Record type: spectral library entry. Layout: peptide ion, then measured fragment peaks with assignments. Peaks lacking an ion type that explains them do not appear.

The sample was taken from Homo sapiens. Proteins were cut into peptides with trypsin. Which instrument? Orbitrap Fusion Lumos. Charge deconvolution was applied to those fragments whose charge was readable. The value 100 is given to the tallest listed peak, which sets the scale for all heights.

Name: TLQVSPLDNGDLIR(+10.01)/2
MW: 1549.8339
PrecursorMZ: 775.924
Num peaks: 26
185.127 3 y1
187.144 11 a2
200.140 4 int(QV-CO)
215.139 8 b2
228.134 5 int(QV)
242.150 2 int(LQ)
297.156 2 int(QVS-H2O)
315.167 4 int(QVS)
325.187 1 b3-H2O
343.198 24 b3
411.296 4 y3
414.272 2 a4
442.267 6 b4
511.287 2 b5-H2O
529.299 4 b5
583.345 2 y5
697.388 10 y6
812.413 7 y7
925.498 3 y8
1022.552 100 y9
1109.584 88 y10
1190.631 1 y11-H2O
1208.652 43 y11
1318.701 15 y12-H2O
1319.684 5 y12-NH3
1336.710 11 y12
Assignment confidence: 0.99

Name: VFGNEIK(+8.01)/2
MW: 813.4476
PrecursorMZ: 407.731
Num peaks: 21
120.081 37 imm(F)
137.117 6 y1-H2O
155.127 8 y1
172.072 3 int(GN)
215.139 4 int(EI-CO)
219.149 43 a2
243.134 2 int(EI)
244.093 2 int(NE)
247.144 6 b2
268.211 15 y2
301.114 25 int(GNE)
319.140 4 int(FGN)
379.243 2 y3-H2O
397.254 2 y3
414.199 5 int(GNEI)
448.183 13 int(FGNE)
511.297 2 y4
551.292 2 y5-NH3
568.318 90 y5
698.364 2 y6-NH3
715.387 100 y6
Assignment confidence: 0.99

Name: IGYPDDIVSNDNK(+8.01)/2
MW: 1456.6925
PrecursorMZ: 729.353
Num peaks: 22
136.076 38 imm(Y)
137.117 4 y1-H2O
155.127 4 y1
171.113 4 b2
201.123 2 int(DI-CO)
213.087 3 int(PD)
229.118 2 int(DI)
233.129 2 int(YP-CO)
261.124 3 int(YP)
269.170 5 y2
318.145 3 int(GYP)
328.114 4 int(PDD)
334.176 4 b3
441.198 6 int(PDDI)
585.273 13 y5
684.341 13 y6
797.424 5 y7
912.450 9 y8
1027.479 9 y9
1124.532 100 y10
1287.595 14 y11
1344.624 5 y12
Assignment confidence: 0.99

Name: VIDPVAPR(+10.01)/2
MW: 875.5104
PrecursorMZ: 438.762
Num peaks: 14
169.098 3 int(AP)
185.128 2 y1
185.165 40 a2
201.123 5 int(ID-CO)
213.160 11 b2
229.118 3 int(ID)
282.180 4 y2
328.187 6 b3
353.217 5 y3
452.285 6 y4
549.339 100 y5
646.356 2 y6-H2O
664.366 52 y6
777.449 3 y7
Assignment confidence: 0.99